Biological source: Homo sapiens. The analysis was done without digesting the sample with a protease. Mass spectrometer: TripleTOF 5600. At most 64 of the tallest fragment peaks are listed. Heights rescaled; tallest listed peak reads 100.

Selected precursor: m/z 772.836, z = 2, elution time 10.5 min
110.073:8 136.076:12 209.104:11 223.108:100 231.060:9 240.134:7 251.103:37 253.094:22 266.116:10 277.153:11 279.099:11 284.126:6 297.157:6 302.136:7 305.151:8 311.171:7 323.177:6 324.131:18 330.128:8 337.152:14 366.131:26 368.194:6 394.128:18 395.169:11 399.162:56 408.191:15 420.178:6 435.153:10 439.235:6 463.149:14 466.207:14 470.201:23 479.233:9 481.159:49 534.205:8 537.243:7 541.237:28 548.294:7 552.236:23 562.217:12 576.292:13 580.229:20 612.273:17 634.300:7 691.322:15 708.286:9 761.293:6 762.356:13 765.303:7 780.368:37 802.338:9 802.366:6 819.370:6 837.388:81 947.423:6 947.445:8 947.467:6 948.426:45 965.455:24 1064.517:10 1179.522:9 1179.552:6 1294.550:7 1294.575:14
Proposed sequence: SYDDVQGPAAAAHDAG (prob. 99%)
Modifications: none; Formula: C64H93N19O26; Calculated mass: 1543.6539 Da; Explained intensity: 77%; Protein match: Cochlin (COCH, O43405); Position in protein: 478-493; Observed mass: 1543.657 Da
Peak assignments: 110.073 (imm H) | 136.076 (imm Y) | 209.104 (int. AH) | 223.108 (a(2)) | 231.060 (int. DD) | 240.134 (int. PAA) | 251.103 (b(2)) | 253.094 (int. HD) | 279.099 (int. YD) | 297.157 (int. GPAA) | 311.171 (int. PAAA) | 324.131 (int. AHD) | 330.128 (int. DDV) | 366.131 (b(3)) | 394.128 (int. YDD) | 395.169 (int. AAHD) | 399.162 (y(4)) | 463.149 (b(4)-H2O) | 470.201 (y(5)) | 481.159 (b(4)) | 541.237 (y(6)) | 552.236 (a(5)) | 562.217 (b(5)-H2O) | 580.229 (b(5)) | 612.273 (y(7)) | 708.286 (b(6)) | 762.356 (y(9)-H2O) | 765.303 (b(7)) | 780.368 (y(9)) | 819.370 (y(10)-H2O) | 837.388 (y(10)) | 947.423 (y(11)-H2O) | 948.426 (y(11)-NH3) | 965.455 (y(11)) | 1064.517 (y(12)) | 1179.552 (y(13)) | 1294.575 (y(14))